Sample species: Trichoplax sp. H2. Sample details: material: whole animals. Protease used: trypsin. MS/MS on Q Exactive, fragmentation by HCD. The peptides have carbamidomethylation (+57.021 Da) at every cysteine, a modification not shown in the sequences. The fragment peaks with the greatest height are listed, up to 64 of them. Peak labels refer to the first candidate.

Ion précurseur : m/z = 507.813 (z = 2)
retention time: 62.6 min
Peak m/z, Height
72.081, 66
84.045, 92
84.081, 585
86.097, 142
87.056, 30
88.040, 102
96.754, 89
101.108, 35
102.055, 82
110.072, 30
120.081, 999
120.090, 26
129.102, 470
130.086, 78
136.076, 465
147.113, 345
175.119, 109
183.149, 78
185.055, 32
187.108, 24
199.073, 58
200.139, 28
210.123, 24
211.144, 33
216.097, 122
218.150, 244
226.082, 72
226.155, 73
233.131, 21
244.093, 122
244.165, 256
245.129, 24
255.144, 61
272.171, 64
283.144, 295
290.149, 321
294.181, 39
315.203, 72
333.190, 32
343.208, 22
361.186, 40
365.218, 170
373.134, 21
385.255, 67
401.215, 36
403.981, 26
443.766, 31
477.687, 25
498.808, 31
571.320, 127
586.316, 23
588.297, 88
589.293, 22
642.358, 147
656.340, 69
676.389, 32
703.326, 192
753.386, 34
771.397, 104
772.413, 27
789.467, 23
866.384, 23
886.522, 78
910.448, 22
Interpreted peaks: 147.113 -> y_1 +K; 676.389 -> y_6; 789.467 -> y_7 +L; 886.522 -> y_8 +P; 443.766 -> y_8++; 226.155 -> b_2 +KP; 129.102 -> y_1-H2O; 130.086 -> y_1-NH3; 218.150 -> b_4-NH3++; 101.108 -> a_1; 498.808 -> precursor-H2O++; 72.081 -> imm. V; 84.045 -> imm. E-H2O; 84.081 -> imm. K-NH3; 86.097 -> imm. L/I; 102.055 -> imm. E
Interpretation: KPLLTSVEK (95%)
Modified residues: none
Elemental formula: C46H83N11O14
Calculated mass: 1013.6121 Da
Intensity explained: 33%
Cleavages seen: 4 of 8
Observed mass: 1013.611 Da
Stretches of unproven order: L4-E8
Probably co-isolated: NEEAGELPR, charge 2, m/z 507.75; its peaks: 175.119 -> y_1; 244.093 -> b_2; 272.171 -> y_2; 373.134 -> b_3; 385.255 -> y_3; 571.320 -> y_5; 642.358 -> y_6; 771.397 -> y_7